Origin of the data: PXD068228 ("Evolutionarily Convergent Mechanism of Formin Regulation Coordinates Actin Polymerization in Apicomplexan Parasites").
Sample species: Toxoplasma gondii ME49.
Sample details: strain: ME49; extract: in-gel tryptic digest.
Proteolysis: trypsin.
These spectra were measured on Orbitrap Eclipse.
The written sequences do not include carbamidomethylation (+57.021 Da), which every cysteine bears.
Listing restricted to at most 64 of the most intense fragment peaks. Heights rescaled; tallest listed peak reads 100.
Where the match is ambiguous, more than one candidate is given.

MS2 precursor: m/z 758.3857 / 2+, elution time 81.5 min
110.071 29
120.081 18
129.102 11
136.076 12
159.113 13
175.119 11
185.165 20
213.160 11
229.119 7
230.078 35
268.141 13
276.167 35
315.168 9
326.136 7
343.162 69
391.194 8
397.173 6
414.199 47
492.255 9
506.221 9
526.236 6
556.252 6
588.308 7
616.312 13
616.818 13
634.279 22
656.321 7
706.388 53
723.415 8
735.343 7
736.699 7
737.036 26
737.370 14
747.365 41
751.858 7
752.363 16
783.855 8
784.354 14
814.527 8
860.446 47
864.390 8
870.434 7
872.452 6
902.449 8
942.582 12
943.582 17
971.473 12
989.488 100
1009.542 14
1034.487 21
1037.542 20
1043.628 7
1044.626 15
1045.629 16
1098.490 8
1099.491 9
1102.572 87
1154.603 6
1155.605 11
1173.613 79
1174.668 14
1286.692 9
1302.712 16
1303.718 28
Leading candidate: NDLAIELIQDDTR (very strong, 99%)
Chemical formula: C63H106N18O25
Theoretical neutral mass: 1514.7577 Da
Precursor error: -0.5 ppm
Share of listed intensity explained: 53%
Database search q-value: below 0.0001
Protein: FACT complex subunit SSRP1 (SSRP1, A0A125YVQ6)
Protein positions: 169-181
Taxon: Toxoplasma gondii
Ion assignments: y1 at 175.119, internal-DL at 229.119, b2 at 230.078, y2 at 276.167, a3 at 315.168, b3-17 at 326.136, b3 at 343.162, y3 at 391.194, b4-17 at 397.173, b4 at 414.199, y4 at 506.221, y5 at 634.279, b6 at 656.321, y6 at 747.365, y7 at 860.446, y8-18 at 971.473, y8 at 989.488, y9 at 1102.572, y10-18 at 1155.605, y10 at 1173.613, y11 at 1286.692